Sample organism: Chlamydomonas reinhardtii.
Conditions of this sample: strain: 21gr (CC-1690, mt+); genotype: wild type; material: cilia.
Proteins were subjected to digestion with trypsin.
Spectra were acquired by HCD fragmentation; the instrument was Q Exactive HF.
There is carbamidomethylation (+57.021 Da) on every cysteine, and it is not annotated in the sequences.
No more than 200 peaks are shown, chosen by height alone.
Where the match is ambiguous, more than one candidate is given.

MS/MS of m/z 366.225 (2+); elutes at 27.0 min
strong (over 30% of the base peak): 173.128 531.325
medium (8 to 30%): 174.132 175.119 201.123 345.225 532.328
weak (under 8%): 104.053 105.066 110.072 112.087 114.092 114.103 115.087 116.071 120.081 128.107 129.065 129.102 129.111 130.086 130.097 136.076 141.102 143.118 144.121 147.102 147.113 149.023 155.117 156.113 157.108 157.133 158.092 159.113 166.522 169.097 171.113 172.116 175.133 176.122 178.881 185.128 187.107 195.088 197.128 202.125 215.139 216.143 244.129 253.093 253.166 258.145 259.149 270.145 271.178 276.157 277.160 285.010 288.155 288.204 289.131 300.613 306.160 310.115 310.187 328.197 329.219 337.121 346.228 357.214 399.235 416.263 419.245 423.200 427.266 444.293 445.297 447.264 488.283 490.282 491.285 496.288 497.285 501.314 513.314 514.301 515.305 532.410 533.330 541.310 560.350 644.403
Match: SISVGLR
Conf.: 99%
Competing matches: none found
Mods: none | Elemental formula: C31H58N10O10 | Calculated mass: 730.4337 Da | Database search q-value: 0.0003 | Protein match: PAS domain-containing protein (CHLRE_08g362100v5, A0A2K3DGM5) | Protein positions: 2489-2495 | Neutral mass: 730.435 Da | Residues the ladder does not order: none
Labelled peaks:
m/z 112.09: imm. R-NH3
m/z 143.12: internal-GL-CO
m/z 144.12: internal-GL-CO iso1
m/z 157.11: y1-H2O
m/z 158.09: y1-NH3
m/z 159.11: internal-SV-CO
m/z 169.10: internal-SV-H2O
m/z 171.11: internal-GL
m/z 173.13: a2
m/z 174.13: a2 iso1
m/z 175.12: y1
m/z 176.12: y1 iso1
m/z 187.11: internal-SV
m/z 201.12: b2
m/z 202.13: b2 iso1
m/z 244.13: internal-SVG
m/z 270.15: b3-H2O
m/z 271.18: y2-NH3
m/z 288.16: b3
m/z 288.20: y2
m/z 328.20: y3-NH3
m/z 345.23: y3
m/z 346.23: y3 iso1
m/z 357.21: internal-ISVG
m/z 427.27: y4-NH3
m/z 444.29: y4
m/z 445.30: y4 iso1
m/z 513.31: y5-H2O
m/z 514.30: y5-NH3
m/z 515.31: y5-NH3 iso1
m/z 531.33: y5
m/z 532.33: y5 iso1
m/z 533.33: y5 iso2
m/z 644.40: y6